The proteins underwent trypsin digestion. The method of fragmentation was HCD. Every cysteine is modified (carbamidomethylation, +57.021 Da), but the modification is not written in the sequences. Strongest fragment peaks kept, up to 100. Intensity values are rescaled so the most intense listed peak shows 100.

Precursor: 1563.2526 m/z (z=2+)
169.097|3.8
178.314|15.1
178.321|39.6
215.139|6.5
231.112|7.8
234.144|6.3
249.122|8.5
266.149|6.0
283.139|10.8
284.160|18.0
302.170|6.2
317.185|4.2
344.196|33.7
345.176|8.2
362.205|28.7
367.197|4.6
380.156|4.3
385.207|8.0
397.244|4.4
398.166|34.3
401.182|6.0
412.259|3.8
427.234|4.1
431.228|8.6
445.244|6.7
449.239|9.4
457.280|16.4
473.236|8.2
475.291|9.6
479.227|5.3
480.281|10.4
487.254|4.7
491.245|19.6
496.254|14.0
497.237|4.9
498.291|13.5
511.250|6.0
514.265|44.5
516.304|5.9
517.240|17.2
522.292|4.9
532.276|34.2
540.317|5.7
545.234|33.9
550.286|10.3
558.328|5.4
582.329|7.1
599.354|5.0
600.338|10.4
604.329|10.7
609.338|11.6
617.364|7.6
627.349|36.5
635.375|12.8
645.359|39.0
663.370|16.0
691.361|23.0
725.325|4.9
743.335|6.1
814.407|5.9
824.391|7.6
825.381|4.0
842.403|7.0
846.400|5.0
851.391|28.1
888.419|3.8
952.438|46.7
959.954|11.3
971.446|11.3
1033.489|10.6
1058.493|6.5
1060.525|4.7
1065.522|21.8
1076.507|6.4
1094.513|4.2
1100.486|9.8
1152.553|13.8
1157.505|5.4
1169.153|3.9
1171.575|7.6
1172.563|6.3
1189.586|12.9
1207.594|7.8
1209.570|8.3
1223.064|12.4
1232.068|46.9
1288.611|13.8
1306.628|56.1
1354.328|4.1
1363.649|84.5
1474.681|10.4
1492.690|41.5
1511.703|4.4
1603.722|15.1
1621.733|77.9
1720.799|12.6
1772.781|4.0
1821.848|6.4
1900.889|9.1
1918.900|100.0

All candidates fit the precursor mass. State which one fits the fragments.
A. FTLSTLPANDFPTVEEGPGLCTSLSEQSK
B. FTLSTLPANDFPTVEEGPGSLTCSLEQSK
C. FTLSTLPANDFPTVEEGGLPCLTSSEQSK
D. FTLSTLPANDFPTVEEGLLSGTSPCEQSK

Answer: B

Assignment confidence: 99%
Peak identities: 1918.90 (y18) | 1363.65 (y13) | 1621.73 (y15) | 1306.63 (y12) | 1232.07 (y23 2+) | 952.44 (y8) | 1492.69 (y14) | 645.36 (b6-H2O) | 398.17 (int PAND) | 532.28 (b5-H2O) | 545.23 (int PANDF) | 344.20 (b3-H2O) | 362.21 (b3) | 851.39 (y7) | 691.36 (y6) | 1065.52 (y9) | 491.25 (y4) | 284.16 (int TLS-H2O) | 663.37 (b6) | 1603.72 (y15-H2O) | 1288.61 (y24 2+) | 1152.55 (y10) | 1189.59 (b11-H2O) | 635.38 (a6) | 1720.80 (y16) | 1223.06 (y23-H2O 2+) | 959.95 (y18 2+) | 283.14 (int PAN) | 604.33 (y5) | 1033.49 (y19 2+) | 1474.68 (y14-H2O) | 550.29 (b5) | 449.24 (b4) | 1900.89 (y18-H2O) | 431.23 (b4-H2O) | 249.12 (b2) | 1209.57 (y11) | 345.18 (y3-NH3) | 473.24 (y4-H2O) | 231.11 (b2-H2O) | 1207.59 (b11) | 445.24 (int FPTV) | 215.14 (int TL) | 1821.85 (y17) | 234.14 (y2) | 302.17 (int TLS) | 522.29 (a5) | 1060.53 (b10) | 169.10 (int PA)